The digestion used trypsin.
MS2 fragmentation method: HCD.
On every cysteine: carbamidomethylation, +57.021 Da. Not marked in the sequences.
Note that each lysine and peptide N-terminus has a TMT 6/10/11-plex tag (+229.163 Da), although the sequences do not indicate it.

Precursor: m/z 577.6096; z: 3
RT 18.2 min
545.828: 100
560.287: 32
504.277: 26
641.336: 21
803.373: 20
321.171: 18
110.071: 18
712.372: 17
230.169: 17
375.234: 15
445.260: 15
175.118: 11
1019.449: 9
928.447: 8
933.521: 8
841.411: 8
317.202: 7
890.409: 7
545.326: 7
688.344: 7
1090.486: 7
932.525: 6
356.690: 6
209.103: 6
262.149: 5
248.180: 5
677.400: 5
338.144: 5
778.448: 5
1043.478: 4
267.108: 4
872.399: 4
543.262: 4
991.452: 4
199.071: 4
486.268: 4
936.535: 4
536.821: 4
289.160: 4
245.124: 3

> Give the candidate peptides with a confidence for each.
1) SQDQDSEAHELSR 0.99

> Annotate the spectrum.
imm. H 110.071, y1 175.118, internal-AH 209.103, cleaved tag 230.169, y2-NH3 245.124, y2 262.149, internal-HE 267.108, b1 317.202, y5 2+ 321.171, internal-EAH 338.144, y6 2+ 356.690, y3 375.234, b2 445.260, y4-H2O 486.268, y4 504.277, b3-NH3 543.262, b3 560.287, y5 641.336, b4 688.344, y6 712.372, b5 803.373, y7 841.411, b6-H2O 872.399, b6 890.409, y8 928.447, a7 991.452, b7 1019.449, y9 1043.478, b8 1090.486

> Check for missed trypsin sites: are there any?
None present.

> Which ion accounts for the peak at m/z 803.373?
The ion b5 accounts for m/z 803.373: the first 5 residues (SQDQD), charge 1+.

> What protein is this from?
Zinc finger CCCH domain-containing protein 18 (Zc3h18, Q0P678, Mus musculus), residues 75 to 87.